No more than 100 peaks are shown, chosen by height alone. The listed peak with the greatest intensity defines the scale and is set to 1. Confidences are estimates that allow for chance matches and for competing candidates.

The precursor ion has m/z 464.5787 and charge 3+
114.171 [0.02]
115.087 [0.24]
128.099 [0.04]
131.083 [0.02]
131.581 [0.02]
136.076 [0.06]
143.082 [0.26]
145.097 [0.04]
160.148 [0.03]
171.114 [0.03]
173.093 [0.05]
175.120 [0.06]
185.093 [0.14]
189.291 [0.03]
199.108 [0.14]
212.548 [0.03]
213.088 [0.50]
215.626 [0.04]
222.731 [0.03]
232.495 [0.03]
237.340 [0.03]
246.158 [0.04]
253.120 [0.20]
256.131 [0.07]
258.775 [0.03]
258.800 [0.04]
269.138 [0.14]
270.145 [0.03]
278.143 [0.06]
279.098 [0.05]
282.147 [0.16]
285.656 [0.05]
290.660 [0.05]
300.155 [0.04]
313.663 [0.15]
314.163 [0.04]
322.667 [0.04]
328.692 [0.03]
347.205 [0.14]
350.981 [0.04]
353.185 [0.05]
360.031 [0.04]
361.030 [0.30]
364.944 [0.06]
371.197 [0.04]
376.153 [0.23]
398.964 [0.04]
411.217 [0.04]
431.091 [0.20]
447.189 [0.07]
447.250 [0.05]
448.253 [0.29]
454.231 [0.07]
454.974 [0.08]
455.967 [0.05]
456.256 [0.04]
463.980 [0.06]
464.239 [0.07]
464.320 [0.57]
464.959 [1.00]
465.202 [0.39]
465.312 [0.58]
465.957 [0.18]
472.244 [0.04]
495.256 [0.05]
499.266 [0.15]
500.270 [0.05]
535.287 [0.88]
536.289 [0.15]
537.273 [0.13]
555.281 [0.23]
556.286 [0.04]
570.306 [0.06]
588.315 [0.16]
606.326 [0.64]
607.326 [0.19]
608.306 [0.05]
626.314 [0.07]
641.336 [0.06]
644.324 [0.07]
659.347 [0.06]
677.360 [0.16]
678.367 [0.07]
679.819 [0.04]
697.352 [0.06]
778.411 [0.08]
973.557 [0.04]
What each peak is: 175.120: y1 | 246.158: y2 | 347.205: y3 | 448.253: y4 | 535.287: y5 | 606.326: y6 | 677.360: y7 | 778.411: y8 | 143.082: b2 | 215.626: y4-H2O++ | 588.315: y6-H2O | 659.347: y7-H2O | 495.256: b6-H2O | 697.352: b8-H2O | 115.087: a2 | 145.097: internal TA-CO | 171.114: internal PT-CO | 173.093: internal TA | 199.108: internal PT | 270.145: internal APT | 282.147: internal PTT-H2O | 300.155: internal PTT | 371.197: internal APTT | 472.244: internal PTTAT | 536.289: y5 M+1 | 607.326: y6 M+1 | 678.367: y7 M+1
Best match: AAPTTATTAASTTAR
Reliability: confident, 99%
PTMs: none
Formula: C56H98N18O23
Bonds covered: 9 of 14
Protein: Mucin-like protein 1 (MUCL1, Q96DR8)
Observed mass: 1390.714 Da
Order not fixed by the main ion series: P3-T7

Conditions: Sample organism: Homo sapiens. The data were collected using HCD fragmentation.